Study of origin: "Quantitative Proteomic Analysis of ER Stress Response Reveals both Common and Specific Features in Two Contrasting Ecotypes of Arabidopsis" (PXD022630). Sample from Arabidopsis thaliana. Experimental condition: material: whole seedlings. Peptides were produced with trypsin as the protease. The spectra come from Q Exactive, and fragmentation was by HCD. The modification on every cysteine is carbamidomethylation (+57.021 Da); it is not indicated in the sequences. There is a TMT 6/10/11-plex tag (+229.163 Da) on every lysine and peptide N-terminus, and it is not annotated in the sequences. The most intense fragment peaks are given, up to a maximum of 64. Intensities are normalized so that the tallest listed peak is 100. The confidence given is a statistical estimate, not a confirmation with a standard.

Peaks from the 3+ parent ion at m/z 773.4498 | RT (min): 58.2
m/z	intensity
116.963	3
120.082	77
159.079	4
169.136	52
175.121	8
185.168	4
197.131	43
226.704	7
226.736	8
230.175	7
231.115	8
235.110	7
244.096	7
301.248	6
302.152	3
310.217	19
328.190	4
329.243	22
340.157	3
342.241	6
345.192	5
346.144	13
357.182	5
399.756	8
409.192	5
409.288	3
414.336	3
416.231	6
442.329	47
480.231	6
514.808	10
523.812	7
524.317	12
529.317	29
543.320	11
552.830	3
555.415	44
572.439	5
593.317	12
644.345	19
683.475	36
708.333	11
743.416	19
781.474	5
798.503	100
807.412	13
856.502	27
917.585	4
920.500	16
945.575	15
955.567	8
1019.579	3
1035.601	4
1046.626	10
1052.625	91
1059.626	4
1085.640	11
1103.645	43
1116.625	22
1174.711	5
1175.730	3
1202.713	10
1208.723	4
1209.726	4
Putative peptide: VILQDFTGVPVLVDLASM[Oxidation]R (99%)
Modified residues: oxidation on M18; Molecular formula: C102[13C]4H177N24[15N]O30S; Theoretical neutral mass: 2317.2918 Da; Bond coverage: 16 of 18; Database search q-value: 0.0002
Explained peaks: 175.121 = y_1, 409.192 = y_3, 480.231 = y_4, 593.317 = y_5, 807.412 = y_7, 920.500 = y_8, 1019.579 = y_9, 1116.625 = y_10, 329.243 = b_1, 442.329 = b_2, 555.415 = b_3, 683.475 = b_4, 798.503 = b_5, 945.575 = b_6, 1046.626 = b_7, 1103.645 = b_8, 1202.713 = b_9, 345.192 = y_3-CH4SO, 416.231 = y_4-CH4SO, 529.317 = y_5-CH4SO, 644.345 = y_6-CH4SO, 743.416 = y_7-CH4SO, 856.502 = y_8-CH4SO, 955.567 = y_9-CH4SO, 1052.625 = y_10-CH4SO, 1208.723 = y_12-CH4SO, 781.474 = b_5-NH3, 1085.640 = b_8-H2O, 301.248 = a_1, 414.336 = a_2, 917.585 = a_6, 1174.711 = a_9, 159.079 = internal-TG, 169.136 = internal-VP-CO, 197.131 = internal-VP, 244.096 = internal-QD, 310.217 = internal-PVL, 328.190 = internal-LVD, 357.182 = internal-LQD, 409.288 = internal-VPVL, 524.317 = internal-PVLVD, 120.082 = imm F, 230.175 = cleaved tag, 1175.730 = a_9 iso1, 1209.726 = y_12-CH4SO iso1